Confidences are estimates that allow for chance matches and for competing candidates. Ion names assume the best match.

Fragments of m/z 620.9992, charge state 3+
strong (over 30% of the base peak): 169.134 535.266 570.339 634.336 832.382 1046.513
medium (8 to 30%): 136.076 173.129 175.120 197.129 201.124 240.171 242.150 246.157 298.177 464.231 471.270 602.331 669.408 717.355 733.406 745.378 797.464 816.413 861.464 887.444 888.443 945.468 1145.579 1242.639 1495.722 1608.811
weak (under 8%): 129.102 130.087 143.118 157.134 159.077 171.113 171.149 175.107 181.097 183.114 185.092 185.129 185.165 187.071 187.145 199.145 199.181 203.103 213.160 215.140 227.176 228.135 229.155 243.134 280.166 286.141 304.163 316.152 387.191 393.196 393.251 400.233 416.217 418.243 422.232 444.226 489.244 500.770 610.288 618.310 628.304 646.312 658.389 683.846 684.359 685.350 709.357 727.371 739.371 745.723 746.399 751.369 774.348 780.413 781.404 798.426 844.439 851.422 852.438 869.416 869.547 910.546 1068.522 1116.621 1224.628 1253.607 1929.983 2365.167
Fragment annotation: 175.11 (a2), 175.12 (y1), 185.09 (b2-H2O), 203.10 (b2), 242.15 (int VAA), 246.16 (y2), 286.14 (b3-H2O), 393.20 (y3), 400.23 (y4-CH4SO), 464.23 (y4), 471.27 (y5-CH4SO), 535.27 (y5), 570.34 (y6-CH4SO), 618.31 (a7), 628.30 (b7-H2O), 634.34 (y6), 646.31 (b7), 669.41 (y7-CH4SO), 727.37 (b8-H2O), 733.41 (y7), 745.38 (b8), 797.46 (y8-CH4SO), 816.41 (b9), 844.44 (y8-NH3), 861.46 (y8), 887.44 (b10), 910.55 (y9-CH4SO), 1116.62 (y11)
Likeliest peptide: TTTGDGIVAALQVVAAM(+15.99)AR
ID confidence: almost certain, 99%
Mods: oxidation on M17; Chemical formula: C78H137N23O27S; Theoretical neutral mass: 1859.9775 Da; Explained intensity: 37%; Bond coverage: 13 of 18; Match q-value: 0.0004

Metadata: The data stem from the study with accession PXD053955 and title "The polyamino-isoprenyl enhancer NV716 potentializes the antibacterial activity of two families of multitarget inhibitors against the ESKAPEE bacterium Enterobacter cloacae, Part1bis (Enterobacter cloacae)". Sample organism: Enterobacter cloacae. Sample conditions: strain: ATCC 23355; material: cell lysate; extract: streptavidin enrichment of click-labelled proteins. The protease here was trypsin. Instrument of acquisition: Q Exactive Plus. Where isotope peaks gave a fragment's charge, it was converted to its singly charged m/z.